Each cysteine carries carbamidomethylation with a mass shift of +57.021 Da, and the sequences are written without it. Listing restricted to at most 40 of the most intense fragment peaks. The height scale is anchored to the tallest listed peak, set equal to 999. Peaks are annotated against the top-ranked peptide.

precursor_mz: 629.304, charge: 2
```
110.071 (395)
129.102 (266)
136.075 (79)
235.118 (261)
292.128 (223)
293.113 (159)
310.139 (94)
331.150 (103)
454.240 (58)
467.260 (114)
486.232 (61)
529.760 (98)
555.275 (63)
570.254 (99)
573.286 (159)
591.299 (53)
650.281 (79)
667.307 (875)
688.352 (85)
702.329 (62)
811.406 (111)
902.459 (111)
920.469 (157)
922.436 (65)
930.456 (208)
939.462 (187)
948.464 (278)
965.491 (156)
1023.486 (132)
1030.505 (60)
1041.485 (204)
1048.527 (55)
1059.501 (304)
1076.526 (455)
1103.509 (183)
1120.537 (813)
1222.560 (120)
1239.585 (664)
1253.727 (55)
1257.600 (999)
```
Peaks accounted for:
prec	1257.600
y5	667.307
y9	1120.537
b9	1076.526
Imm-H	110.071
b9-NH3	1059.501
b8	948.464
b2	235.118
y2-H2O	292.128
b8-H2O	930.456
y9-NH3	1103.509
b5-H2O	573.286
y2-NH3	293.113
a8	920.469
y8	1023.486
b3-H2O	331.150
y4	570.254
b9-H2O^2	529.760
y2	310.139
b6	688.352
y5-NH3	650.281
Imm-Y	136.075
int(PPYQ)	486.232
int(PNKN)	454.240
a9	1048.527
b5	591.299
Proposed peptide: HPNKNPPYQY (firm)
Modified residues: none
Monoisotopic mass: 1256.5938 Da
Order taken from the database: N3-N5, P7-Y8

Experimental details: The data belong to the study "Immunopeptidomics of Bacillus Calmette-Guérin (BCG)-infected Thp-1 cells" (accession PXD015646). Sample conditions: organism: Homo sapiens infected with Mycobacterium bovis BCG; strain: THP-1; material: macrophage-like cells (PMA-differentiated); treatment: infection with BCG-GFP; extract: HLA class I-bound peptides (W6/32 immunoprecipitation); fraction: pooled even HPLC fractions. Protease digestion: not performed. Spectrometer: Orbitrap Fusion Lumos.